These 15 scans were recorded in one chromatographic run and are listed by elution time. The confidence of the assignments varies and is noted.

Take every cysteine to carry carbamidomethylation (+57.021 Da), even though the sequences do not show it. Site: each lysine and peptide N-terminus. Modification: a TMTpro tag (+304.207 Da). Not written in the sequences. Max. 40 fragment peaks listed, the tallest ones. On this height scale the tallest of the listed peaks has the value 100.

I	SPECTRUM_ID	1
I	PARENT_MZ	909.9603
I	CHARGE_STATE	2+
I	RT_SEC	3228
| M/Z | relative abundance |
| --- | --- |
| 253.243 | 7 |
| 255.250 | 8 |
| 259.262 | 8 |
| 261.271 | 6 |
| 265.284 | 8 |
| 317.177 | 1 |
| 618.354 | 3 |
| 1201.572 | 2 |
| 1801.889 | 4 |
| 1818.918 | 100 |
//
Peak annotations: y12 at 1201.572 | b3 at 618.354 | parent at 1818.918
Assignment: NQAPGQAGASQWGSR - uncertain, 60%

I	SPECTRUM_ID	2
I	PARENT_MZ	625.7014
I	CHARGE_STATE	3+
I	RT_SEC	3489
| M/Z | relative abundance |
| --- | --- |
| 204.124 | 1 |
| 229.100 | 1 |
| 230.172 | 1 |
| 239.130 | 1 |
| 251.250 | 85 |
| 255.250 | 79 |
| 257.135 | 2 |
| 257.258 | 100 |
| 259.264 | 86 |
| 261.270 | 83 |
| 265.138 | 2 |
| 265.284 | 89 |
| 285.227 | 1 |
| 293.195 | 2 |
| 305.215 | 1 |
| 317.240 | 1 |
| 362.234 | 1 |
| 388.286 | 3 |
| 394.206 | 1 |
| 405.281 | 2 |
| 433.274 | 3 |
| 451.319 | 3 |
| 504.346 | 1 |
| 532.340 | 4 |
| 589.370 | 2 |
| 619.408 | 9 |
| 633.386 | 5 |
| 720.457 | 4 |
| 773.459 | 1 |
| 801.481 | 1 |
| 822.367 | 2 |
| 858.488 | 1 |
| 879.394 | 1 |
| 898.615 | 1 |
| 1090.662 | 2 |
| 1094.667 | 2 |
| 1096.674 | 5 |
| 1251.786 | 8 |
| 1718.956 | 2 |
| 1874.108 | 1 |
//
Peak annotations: y1 at 451.319 | b4 at 822.367 | b5 at 879.394 | whole tag at 305.215
Assignment: NQCDGIKK - probable, 90%
Modified residues: only the fixed ones
Probably co-isolated: GAVTPAK (2+), giving b2 at 433.274 | b3 at 532.340 | y3 at 619.408 | b4 at 633.386 | y4 at 720.457 | b6 at 801.481

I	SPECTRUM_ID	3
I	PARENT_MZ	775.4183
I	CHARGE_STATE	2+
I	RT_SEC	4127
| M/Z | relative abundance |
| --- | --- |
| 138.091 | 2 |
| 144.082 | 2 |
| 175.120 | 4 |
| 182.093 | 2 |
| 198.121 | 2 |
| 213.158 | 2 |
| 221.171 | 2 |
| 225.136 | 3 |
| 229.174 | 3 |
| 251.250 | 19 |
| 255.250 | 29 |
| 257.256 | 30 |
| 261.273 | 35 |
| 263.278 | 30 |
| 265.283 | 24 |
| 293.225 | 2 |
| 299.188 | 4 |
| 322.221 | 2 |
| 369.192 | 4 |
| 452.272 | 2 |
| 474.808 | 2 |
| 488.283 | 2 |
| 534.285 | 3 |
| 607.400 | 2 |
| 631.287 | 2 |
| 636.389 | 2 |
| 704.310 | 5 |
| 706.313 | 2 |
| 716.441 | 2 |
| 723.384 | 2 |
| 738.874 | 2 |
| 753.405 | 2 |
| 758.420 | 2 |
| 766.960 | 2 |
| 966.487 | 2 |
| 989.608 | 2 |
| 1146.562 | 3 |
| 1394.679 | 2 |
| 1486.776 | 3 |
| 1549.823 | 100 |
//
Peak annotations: y1 at 175.120 | y6 at 704.310 | y10 at 1146.562 | parent at 1549.823
Assignment: VIVTEGCQPSR - probable, 90%
Modified residues: only the fixed ones

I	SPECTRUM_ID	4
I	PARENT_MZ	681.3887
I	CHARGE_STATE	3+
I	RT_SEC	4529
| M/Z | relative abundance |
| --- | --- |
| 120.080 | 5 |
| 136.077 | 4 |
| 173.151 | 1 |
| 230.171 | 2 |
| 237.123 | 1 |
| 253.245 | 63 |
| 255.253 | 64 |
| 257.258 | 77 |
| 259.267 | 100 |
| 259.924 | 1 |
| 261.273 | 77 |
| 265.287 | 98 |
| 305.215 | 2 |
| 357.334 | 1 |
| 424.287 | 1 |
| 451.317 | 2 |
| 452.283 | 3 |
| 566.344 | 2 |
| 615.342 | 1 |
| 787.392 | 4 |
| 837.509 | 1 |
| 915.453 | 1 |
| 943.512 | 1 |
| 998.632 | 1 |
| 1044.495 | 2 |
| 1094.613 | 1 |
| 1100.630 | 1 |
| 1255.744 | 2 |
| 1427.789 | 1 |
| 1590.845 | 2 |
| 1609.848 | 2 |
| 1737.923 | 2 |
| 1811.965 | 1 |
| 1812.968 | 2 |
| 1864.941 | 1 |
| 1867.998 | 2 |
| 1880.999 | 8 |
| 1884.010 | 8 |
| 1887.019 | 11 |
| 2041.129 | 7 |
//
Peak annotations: y1 at 451.317 | y2 at 566.344 | y3 at 998.632 | y5 at 1255.744 | y7 at 1427.789 | y8 at 1590.845 | b1 at 452.283 | b2 at 615.342 | b4 at 787.392 | b5 at 915.453 | b6 at 1044.495 | a1 at 424.287 | Imm-F at 120.080 | Imm-Y at 136.077 | whole tag at 305.215
Assignment: FYGDQEKDK - probable, 90%
Modified residues: only the fixed ones

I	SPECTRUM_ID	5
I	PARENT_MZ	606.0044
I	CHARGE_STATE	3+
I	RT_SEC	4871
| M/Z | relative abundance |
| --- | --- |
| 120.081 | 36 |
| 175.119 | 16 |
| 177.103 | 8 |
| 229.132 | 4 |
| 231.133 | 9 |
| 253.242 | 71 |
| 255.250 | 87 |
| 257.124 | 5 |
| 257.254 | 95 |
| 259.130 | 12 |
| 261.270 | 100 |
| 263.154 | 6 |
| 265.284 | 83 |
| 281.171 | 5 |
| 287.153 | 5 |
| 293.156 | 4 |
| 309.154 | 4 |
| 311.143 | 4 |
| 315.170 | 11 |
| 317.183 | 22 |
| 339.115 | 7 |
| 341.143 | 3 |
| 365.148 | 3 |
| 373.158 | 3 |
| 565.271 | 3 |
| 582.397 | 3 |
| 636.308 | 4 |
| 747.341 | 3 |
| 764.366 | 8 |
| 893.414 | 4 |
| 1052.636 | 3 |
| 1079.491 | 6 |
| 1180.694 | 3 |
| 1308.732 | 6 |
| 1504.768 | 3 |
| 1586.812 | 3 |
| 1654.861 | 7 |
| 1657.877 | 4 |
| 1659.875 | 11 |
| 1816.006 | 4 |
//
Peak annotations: y1 at 175.119 | y5 at 565.271 | y6 at 636.308 | y7 at 764.366 | y8 at 893.414 | y9 at 1079.491 | b3 at 1052.636 | b4 at 1180.694 | y7-NH3 at 747.341 | parent at 1816.006 | Imm-F at 120.081
Assignment: KWEQAGFADR - probable, 90%
Modified residues: only the fixed ones

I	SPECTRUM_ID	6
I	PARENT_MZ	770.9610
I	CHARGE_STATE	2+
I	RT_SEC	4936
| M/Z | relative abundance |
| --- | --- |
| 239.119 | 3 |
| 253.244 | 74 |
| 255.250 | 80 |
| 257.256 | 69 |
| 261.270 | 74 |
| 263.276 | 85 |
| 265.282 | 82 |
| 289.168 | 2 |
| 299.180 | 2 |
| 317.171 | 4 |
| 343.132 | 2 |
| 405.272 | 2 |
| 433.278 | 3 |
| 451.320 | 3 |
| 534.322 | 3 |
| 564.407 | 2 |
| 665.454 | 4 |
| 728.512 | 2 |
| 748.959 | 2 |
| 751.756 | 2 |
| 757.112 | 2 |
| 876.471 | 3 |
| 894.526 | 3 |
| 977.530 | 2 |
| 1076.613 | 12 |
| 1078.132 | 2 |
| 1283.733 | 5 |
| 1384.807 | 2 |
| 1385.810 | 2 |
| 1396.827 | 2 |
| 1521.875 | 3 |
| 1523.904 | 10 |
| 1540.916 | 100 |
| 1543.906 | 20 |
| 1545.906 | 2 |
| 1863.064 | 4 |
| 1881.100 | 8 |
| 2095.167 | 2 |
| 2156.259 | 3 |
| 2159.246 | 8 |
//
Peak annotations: y1 at 451.320 | y2 at 564.407 | y3 at 665.454 | y5 at 894.526 | b2 at 534.322 | b5 at 876.471 | b6 at 977.530 | parent at 1540.916
Assignment: TQLNDTLK - probable, 85%
Modified residues: only the fixed ones

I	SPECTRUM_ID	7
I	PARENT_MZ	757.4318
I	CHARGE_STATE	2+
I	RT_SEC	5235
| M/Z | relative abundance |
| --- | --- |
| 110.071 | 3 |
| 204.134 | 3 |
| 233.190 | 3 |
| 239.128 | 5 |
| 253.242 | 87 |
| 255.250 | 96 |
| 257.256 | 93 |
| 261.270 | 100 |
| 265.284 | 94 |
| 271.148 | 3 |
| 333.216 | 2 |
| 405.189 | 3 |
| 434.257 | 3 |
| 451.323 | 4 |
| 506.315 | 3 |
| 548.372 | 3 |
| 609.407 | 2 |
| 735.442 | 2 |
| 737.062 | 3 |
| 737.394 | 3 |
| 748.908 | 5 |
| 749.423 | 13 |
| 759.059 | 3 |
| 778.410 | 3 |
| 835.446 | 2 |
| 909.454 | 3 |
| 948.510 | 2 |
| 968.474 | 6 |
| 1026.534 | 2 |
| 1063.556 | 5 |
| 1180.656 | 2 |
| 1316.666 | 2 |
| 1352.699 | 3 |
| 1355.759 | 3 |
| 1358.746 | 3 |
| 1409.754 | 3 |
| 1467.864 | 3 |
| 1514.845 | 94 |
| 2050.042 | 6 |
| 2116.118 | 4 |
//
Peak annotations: y1 at 451.323 | b1 at 434.257 | b4 at 778.410 | b5 at 835.446 | b6 at 948.510 | b7 at 1063.556 | parent-NH3²⁺ at 748.908
Assignment: EMVNGLDK - probable, 90%
Modified residues: only the fixed ones
Taxon: Cricetulus griseus

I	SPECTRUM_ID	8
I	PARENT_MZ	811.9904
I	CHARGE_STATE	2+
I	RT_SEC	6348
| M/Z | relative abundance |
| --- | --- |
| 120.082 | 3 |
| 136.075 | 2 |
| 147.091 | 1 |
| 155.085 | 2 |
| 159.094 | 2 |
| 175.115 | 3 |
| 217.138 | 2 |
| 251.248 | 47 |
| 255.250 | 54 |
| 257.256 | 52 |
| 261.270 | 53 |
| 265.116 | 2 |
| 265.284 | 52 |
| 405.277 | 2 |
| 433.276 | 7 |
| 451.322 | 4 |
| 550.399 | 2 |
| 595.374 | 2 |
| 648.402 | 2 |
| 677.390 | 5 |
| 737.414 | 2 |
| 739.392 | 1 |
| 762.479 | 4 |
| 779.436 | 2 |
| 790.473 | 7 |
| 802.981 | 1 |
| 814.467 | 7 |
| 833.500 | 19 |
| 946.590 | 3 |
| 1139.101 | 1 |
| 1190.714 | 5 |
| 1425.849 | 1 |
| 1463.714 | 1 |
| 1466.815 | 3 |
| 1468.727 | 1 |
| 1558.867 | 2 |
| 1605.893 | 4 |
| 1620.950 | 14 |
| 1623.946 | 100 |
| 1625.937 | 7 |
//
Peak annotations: y1 at 451.322 | y2 at 550.399 | y5 at 833.500 | y6 at 946.590 | y8 at 1190.714 | b1 at 433.276 | b3 at 677.390 | b4 at 790.473 | a1 at 405.277 | parent-H2O²⁺ at 802.981 | Imm-F at 120.082
Assignment: QPFLPGEVK - probable, 90%
Modified residues: only the fixed ones

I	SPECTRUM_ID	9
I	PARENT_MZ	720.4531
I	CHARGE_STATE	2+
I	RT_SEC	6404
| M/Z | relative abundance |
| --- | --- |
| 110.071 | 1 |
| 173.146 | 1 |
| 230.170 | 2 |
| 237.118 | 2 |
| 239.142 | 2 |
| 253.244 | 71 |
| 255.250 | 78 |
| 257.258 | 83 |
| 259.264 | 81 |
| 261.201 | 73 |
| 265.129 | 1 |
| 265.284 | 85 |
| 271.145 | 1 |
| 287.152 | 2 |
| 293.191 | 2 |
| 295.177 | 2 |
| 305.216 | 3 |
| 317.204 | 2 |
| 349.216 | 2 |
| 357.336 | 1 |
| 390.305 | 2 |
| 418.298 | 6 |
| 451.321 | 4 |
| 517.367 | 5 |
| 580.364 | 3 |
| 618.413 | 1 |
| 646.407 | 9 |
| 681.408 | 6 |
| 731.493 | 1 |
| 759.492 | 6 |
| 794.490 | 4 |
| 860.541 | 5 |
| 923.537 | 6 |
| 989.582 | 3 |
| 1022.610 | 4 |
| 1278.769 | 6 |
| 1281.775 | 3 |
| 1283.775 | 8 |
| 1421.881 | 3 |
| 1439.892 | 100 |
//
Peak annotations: y1 at 451.321 | y2 at 580.364 | y3 at 681.408 | y4 at 794.490 | y5 at 923.537 | y6 at 1022.610 | b1 at 418.298 | b2 at 517.367 | b3 at 646.407 | b4 at 759.492 | b5 at 860.541 | b6 at 989.582 | a1 at 390.305 | a3 at 618.413 | a4 at 731.493 | parent at 1439.892 | whole tag at 305.216
Assignment: LVELTEK - probable, 90%
Modified residues: only the fixed ones
Taxon: Cricetulus griseus

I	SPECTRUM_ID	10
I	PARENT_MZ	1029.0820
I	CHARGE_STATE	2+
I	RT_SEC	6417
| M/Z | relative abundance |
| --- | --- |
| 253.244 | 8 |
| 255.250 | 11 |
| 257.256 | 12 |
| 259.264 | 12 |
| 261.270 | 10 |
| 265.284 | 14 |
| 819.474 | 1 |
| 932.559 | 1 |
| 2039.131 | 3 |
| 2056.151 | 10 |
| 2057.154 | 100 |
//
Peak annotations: b4 at 819.474 | b5 at 932.559 | parent at 2057.154
Assignment: CLLQIQASTGETK - uncertain, 60%

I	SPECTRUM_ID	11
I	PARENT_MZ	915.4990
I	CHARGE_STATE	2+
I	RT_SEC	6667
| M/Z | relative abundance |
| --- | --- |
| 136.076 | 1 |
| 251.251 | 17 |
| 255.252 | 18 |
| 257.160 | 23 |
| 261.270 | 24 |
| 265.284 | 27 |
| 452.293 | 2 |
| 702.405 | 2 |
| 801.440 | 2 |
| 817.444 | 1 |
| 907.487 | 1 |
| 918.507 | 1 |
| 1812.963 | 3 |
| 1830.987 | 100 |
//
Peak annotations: b4 at 801.440 | Imm-Y at 136.076
Assignment: FYSVNVDYSK - uncertain, 60%

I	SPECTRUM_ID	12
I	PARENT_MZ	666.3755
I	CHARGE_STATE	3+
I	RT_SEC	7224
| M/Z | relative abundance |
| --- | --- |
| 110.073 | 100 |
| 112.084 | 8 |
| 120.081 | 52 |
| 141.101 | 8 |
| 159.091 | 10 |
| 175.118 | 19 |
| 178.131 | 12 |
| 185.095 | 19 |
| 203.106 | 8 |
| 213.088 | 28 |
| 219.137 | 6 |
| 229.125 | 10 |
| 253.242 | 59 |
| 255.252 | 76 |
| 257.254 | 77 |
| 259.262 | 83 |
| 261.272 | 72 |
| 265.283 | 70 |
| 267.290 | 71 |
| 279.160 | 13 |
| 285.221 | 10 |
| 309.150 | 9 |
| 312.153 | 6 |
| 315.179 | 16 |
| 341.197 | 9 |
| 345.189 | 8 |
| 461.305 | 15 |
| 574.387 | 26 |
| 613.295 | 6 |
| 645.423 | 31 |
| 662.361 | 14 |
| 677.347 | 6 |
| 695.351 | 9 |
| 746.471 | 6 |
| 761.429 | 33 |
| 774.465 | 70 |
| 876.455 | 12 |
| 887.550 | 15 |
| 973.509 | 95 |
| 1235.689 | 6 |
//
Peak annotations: y1 at 175.118 | y6 at 662.361 | y7 at 761.429 | y8 at 876.455 | y9 at 973.509 | b2 at 461.305 | b3 at 574.387 | b4 at 645.423 | b5 at 774.465 | b6 at 887.550 | a5 at 746.471 | int PD at 213.088 | int PDV at 312.153 | Imm-H at 110.073 | Imm-F at 120.081
Assignment: VGLAELHPDVFATAPR - secure, 99%
Modified residues: only the fixed ones

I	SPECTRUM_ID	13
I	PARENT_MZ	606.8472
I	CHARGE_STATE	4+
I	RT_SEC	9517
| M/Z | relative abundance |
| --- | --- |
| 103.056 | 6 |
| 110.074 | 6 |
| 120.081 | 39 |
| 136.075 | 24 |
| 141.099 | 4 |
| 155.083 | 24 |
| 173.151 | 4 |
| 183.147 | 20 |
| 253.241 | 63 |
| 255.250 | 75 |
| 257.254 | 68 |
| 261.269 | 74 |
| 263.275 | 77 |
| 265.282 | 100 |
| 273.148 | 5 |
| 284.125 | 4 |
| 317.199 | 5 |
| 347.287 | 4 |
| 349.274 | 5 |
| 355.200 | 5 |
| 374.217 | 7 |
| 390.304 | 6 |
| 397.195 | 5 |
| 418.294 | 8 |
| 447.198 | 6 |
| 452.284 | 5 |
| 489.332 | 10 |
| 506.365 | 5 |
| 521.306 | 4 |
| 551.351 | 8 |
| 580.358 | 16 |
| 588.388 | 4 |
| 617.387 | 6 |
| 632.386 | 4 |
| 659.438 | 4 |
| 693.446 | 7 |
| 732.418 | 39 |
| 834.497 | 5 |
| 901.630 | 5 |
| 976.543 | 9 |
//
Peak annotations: y2 at 580.358 | y3 at 693.446 | b1 at 418.294 | b2 at 489.332 | b3 at 617.387 | b4 at 732.418 | b6 at 976.543 | y5-H2O²⁺ at 452.284 | a1 at 390.304 | Imm-F at 120.081 | Imm-Y at 136.075
Assignment: LAQDPFPLYPGEVLEK - probable, 90%
Modified residues: only the fixed ones

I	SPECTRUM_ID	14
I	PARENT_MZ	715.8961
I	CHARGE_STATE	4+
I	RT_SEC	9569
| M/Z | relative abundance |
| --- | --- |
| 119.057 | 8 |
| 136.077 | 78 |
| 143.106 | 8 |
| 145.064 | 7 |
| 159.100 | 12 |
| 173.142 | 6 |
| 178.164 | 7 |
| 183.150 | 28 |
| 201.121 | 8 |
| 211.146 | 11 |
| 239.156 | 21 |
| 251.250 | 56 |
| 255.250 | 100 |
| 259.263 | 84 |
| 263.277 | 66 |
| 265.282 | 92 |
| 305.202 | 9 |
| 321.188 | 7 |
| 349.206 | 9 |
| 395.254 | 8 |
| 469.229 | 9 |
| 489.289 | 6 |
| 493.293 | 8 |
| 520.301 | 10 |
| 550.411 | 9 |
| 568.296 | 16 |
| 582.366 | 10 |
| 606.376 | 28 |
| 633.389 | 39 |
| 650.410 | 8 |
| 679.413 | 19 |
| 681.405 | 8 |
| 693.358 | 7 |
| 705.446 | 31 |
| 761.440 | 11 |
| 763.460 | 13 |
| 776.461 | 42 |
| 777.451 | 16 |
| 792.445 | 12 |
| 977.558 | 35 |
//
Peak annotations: y2 at 582.366 | y3 at 679.413 | y4 at 776.461 | b2 at 493.293 | b3 at 606.376 | b4 at 705.446 | b7 at 977.558 | int PLEE at 469.229 | int PLEEV at 568.296 | Imm-Y at 136.077
Assignment: TSLVSGQPLEEVITYYPPMK - probable, 90%
Modified residues: only the fixed ones
Taxon: Cricetulus griseus

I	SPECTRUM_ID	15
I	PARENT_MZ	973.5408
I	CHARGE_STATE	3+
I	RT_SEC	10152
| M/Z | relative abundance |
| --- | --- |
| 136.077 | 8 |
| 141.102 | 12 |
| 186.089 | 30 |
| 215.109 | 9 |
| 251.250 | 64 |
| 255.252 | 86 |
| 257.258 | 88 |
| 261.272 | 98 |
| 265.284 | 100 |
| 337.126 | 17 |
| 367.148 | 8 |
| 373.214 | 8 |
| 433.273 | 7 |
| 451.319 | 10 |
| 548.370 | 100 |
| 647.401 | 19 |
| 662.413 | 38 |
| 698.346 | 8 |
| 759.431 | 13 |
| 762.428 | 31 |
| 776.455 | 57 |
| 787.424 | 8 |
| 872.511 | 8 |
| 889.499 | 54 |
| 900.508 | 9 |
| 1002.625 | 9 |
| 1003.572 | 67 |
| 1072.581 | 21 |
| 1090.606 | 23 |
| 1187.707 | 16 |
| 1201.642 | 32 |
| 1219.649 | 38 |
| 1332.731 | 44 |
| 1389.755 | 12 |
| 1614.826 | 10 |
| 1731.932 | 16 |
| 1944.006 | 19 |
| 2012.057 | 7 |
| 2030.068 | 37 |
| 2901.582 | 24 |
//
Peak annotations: y1 at 451.319 | y2 at 548.370 | y3 at 662.413 | y4 at 776.455 | y6 at 1002.625 | y8 at 1187.707 | b1 at 433.273 | b3 at 647.401 | b4 at 762.428 | b6 at 1003.572 | b7 at 1090.606 | b8 at 1219.649 | b9 at 1332.731 | b10 at 1389.755 | b16 at 2030.068 | y4-NH3 at 759.431 | y5-NH3 at 872.511 | b7-H2O at 1072.581 | b8-H2O at 1201.642 | b12-H2O at 1614.826 | b16-H2O at 2012.057 | int GQ at 186.089
Assignment: QTLDQLSEIGQDVGQLLNNPK - secure, 99%
Modified residues: only the fixed ones

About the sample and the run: Sample source (organism): Cricetulus griseus. Digested with trypsin. Spectra were acquired on timsTOF Pro.